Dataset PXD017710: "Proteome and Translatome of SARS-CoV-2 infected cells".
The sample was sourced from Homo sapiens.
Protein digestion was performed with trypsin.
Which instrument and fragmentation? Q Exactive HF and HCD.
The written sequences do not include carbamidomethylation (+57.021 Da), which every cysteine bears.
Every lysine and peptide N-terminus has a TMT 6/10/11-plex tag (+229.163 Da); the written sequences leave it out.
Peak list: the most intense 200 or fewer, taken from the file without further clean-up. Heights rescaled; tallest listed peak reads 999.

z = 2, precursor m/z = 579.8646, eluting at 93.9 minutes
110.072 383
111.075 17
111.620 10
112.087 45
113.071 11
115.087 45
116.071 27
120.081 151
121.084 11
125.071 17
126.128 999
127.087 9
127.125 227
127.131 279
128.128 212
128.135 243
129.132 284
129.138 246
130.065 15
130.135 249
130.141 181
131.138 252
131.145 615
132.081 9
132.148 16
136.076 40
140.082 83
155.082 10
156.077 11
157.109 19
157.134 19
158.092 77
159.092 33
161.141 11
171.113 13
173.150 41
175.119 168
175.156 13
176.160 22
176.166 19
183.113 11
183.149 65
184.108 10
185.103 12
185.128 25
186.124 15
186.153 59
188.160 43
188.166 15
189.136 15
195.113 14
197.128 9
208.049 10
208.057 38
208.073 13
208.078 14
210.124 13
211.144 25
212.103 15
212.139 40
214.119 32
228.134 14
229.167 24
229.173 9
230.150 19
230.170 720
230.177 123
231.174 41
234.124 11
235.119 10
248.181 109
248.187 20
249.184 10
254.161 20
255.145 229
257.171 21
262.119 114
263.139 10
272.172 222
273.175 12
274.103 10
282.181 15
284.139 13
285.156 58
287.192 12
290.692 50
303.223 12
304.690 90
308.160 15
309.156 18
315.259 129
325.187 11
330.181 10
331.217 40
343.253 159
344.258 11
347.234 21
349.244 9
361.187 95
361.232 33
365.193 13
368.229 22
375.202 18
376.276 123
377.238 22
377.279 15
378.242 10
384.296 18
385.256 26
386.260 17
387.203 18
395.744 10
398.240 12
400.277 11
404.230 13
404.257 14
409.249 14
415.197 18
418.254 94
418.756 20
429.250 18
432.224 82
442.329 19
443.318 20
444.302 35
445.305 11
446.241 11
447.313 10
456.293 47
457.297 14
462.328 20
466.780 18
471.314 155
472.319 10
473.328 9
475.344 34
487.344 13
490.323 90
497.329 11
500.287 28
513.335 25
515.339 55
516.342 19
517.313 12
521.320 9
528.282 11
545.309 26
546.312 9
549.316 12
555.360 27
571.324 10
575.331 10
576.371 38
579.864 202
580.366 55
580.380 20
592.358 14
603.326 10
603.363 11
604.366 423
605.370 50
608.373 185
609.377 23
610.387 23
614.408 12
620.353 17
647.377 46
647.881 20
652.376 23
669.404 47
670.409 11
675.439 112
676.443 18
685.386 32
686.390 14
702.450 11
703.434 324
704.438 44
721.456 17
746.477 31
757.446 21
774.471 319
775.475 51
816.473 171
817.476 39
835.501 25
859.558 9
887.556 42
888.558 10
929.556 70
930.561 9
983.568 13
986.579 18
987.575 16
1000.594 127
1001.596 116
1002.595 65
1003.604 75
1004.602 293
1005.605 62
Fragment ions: 112.087 [imm. R-17], 120.081 [imm. F], 121.084 [imm. F isotope], 126.128 [tag reporter], 127.125 [tag reporter], 127.131 [tag reporter], 128.128 [tag reporter], 128.135 [tag reporter], 129.132 [tag reporter], 129.138 [tag reporter], 130.135 [tag reporter], 130.141 [tag reporter], 131.138 [tag reporter], 131.145 [tag reporter], 132.148 [tag reporter isotope], 157.109 [y(1)-18], 158.092 [y(1)-17], 175.119 [y(1)], 230.170 [intact tag], 231.174 [intact tag isotope], 254.161 [y(2)-18], 255.145 [y(2)-17], 272.172 [y(2)], 273.175 [y(2) isotope], 282.181 [int AIP], 285.156 [int NVA], 315.259 [a(1)], 343.253 [b(1)], 344.258 [b(1) isotope], 361.187 [int FNV], 368.229 [y(3)-17], 385.256 [y(3)], 398.240 [int NVAI], 432.224 [int FNVA], 456.293 [y(4)], 457.297 [y(4) isotope], 462.328 [a(2)], 490.323 [b(2)], 555.360 [y(5)], 576.371 [a(3)], 579.864 [p^2], 580.366 [p^2 isotope], 604.366 [b(3)], 605.370 [b(3) isotope], 652.376 [y(6)-17], 669.404 [y(6)], 670.409 [y(6) isotope], 675.439 [a(4)], 676.443 [a(4) isotope], 703.434 [b(4)], 704.438 [b(4) isotope], 746.477 [a(5)], 757.446 [b(5)-17], 774.471 [b(5)], 775.475 [b(5) isotope], 816.473 [y(7)], 817.476 [y(7) isotope], 859.558 [a(6)], 887.556 [b(6)], 888.558 [b(6) isotope]
Rank 1: IFNVAIPR - 99%
Modifications: only the fixed ones
Backbone bonds with an ion: 7 of 7
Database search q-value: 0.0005
Source protein: F-box only protein 3 (FBXO3, Q9UK99)
Measured neutral mass: 1157.715 Da